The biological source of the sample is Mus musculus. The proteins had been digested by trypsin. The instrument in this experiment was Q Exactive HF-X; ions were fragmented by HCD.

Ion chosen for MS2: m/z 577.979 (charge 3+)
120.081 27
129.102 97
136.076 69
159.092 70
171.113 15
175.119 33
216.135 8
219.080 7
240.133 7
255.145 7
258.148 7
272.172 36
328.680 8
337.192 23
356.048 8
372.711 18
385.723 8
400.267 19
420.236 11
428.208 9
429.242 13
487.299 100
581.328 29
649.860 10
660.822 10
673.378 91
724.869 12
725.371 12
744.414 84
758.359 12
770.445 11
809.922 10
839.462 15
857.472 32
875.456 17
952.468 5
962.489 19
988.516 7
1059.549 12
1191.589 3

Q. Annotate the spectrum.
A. 175.119 -> y1 +R | 272.172 -> y2 +P | 400.267 -> y3 +K | 487.299 -> y4 +S | 673.378 -> y5 +W | 337.192 -> y5++ | 744.414 -> y6 +A | 372.711 -> y6++ | 875.456 -> y7 +M | 962.489 -> y8 +S | 1191.589 -> y10 +TQ | 660.822 -> y11++ +E | 724.869 -> y12++ +K | 809.922 -> y14++ +GL | 171.113 -> b2 +LG | 770.445 -> b7 | 385.723 -> b7++ | 857.472 -> b8 +S | 429.242 -> b8++ | 988.516 -> b9 +M | 1059.549 -> b10 +A | 255.145 -> y2-NH3 | 328.680 -> y5-NH3++ | 839.462 -> b8-H2O | 420.236 -> b8-H2O++ | 216.135 -> internal SK | 219.080 -> internal SM | 159.092 -> W immonium | 725.371 -> y12++ isotope

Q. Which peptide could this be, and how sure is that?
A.
- LGLKETQSMAWSKPR [99%]